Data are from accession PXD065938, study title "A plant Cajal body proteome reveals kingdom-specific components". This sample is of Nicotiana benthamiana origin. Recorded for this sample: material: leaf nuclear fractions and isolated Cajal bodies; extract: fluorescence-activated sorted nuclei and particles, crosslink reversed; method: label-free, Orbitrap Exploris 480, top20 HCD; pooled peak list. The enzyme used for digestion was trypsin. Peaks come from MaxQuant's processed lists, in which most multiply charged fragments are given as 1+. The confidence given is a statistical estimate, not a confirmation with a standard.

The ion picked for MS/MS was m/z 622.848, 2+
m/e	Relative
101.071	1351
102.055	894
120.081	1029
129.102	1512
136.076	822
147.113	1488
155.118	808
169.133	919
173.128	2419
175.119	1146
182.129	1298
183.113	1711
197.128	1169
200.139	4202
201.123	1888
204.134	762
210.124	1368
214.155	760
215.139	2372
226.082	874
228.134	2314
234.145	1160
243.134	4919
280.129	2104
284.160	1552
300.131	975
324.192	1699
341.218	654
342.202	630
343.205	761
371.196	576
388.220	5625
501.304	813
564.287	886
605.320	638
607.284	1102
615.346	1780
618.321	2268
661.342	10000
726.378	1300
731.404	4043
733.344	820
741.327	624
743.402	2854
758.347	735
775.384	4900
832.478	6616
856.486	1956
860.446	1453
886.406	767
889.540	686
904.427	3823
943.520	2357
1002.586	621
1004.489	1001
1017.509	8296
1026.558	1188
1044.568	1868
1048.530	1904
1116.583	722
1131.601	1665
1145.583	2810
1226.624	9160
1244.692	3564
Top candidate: LSTSLQNLPSGK
Estimated confidence: near certain, 99%
PTMs: none; Monoisotopic mass: 1243.6772 Da; Intensity explained: 28%; Bonds covered: 10 of 11; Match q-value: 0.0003
Ions assigned: 147.113 y(1) +K, 204.134 y(2) +G, 388.220 y(4) +PS, 501.304 y(5) +L, 615.346 y(6) +N, 743.402 y(7) +Q, 856.486 y(8) +L, 943.520 y(9) +S, 1044.568 y(10) +T, 1131.601 y(11) +S, 201.123 b(2) +LS, 129.102 y(1)-H2O, 1026.558 y(10)-H2O, 183.113 b(2)-H2O, 284.160 b(3)-H2O, 371.196 b(4)-H2O, 726.378 b(7)-H2O, 173.128 a(2), 1244.692 parent, 101.071 imm Q